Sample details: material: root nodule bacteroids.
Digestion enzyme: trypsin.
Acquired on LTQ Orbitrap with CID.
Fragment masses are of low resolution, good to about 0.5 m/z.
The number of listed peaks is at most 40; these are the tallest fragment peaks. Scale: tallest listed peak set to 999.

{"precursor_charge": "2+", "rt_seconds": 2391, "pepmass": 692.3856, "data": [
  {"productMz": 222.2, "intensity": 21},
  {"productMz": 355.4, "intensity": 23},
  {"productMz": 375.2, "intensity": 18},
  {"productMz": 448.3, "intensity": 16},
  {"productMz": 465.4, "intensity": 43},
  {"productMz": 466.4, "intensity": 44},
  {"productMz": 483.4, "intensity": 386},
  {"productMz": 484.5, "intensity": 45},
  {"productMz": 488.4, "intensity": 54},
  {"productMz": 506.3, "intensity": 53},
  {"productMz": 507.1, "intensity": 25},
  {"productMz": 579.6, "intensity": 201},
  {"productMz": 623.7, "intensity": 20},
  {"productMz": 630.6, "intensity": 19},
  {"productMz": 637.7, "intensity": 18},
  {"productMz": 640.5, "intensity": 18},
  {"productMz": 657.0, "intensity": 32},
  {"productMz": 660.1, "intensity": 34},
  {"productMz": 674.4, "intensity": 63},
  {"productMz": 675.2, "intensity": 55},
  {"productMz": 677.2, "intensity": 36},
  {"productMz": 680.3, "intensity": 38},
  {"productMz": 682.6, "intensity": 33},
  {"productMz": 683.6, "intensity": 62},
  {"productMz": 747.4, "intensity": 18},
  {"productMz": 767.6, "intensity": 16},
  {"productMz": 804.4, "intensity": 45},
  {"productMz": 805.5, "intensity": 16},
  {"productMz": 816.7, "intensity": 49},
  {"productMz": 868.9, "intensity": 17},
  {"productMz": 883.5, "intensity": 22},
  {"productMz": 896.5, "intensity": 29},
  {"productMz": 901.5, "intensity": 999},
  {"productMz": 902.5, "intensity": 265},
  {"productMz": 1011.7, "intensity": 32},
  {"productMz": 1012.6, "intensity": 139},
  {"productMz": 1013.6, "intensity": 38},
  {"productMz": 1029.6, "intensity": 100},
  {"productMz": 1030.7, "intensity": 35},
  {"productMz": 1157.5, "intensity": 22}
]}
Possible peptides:
#1 LLKQPGGSDIAER - 99%
Mass error: +3.5 ppm
Explained intensity: 82%
Cleavages seen: 6 of 12
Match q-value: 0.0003
Taxon: Rhizobium leguminosarum
Precursor neutral mass: 1382.757 Da
Order not fixed by the main ion series: G6-D9, A11-R13
Labelled peaks: 901.5 -> y9; 483.4 -> b4; 902.5 -> y9 13C; 579.6 -> y11(2+); 1012.6 -> y10-NH3; 1029.6 -> y10; 683.6 -> precursor-H2O(2+); 488.4 -> y4; 506.3 -> y10-H2O(2+); 484.5 -> b4 13C; 804.4 -> y8; 466.4 -> b4-NH3; 465.4 -> b4-H2O; 1013.6 -> y10-NH3 13C; 1030.7 -> y10 13C; 896.5 -> b9; 355.4 -> b3; 883.5 -> y9-H2O; 375.2 -> y3; 805.5 -> y8 13C